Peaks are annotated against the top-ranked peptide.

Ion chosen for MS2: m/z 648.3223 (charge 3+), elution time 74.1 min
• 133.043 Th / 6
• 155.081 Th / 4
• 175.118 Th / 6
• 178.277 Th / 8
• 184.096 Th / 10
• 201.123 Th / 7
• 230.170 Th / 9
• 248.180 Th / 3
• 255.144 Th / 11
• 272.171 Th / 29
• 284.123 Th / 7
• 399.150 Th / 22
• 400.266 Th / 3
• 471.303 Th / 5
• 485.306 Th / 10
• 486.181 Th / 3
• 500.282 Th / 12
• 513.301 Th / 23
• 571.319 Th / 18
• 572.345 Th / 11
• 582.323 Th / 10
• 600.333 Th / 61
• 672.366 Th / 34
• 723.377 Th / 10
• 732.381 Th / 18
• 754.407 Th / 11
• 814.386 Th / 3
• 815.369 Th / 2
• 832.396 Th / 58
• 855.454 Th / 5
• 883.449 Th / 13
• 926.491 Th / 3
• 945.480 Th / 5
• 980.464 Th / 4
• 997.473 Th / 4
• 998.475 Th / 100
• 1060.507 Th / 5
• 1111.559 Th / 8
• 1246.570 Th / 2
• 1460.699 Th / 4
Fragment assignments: 175.118 = y1 +R, 272.171 = y2 +P, 500.282 = y3 +K(succ), 571.319 = y4 +A, 672.366 = y5 +T, 832.396 = y6 +C(cam), 945.480 = y7 +I, 1060.507 = y8 +D, 1246.570 = y10 +GE, 513.301 = b2 +(tmt)-PW, 600.333 = b3 +S, 754.407 = b5 +PG, 883.449 = b6 +E, 998.475 = b7 +D, 1111.559 = b8 +I, 255.144 = y2-NH3, 814.386 = y6-H2O, 815.369 = y6-NH3, 582.323 = b3-H2O, 980.464 = b7-H2O, 485.306 = a2, 855.454 = a6, 155.081 = int(PG), 284.123 = int(PGE), 399.150 = int(PGED), 133.043 = imm(C(cam)), 230.170 = whole tag
First choice: (tmt)-PWSPGEDIC(cam)TAK(succ)PR (90%)
Calculated monoisotopic mass: 1941.9458 Da; Error: -0.4 ppm; Bond coverage: 12 of 13; Measured neutral mass: 1941.945 Da; Termini: one end was not made by the enzyme

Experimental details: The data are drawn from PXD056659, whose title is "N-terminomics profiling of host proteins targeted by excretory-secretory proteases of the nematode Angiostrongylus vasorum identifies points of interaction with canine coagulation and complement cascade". The study's record names Canis lupus familiaris and Angiostrongylus vasorum. The sample: material: serum; health: healthy; tmt channels: Angiostrongylus vasorum ESP-treated and PBS control, 5 dogs each; extract: post-polymer N-terminal peptides (TAILS). The sample was digested using trypsin. Fragmentation by HCD; spectra measured on Orbitrap Fusion Lumos.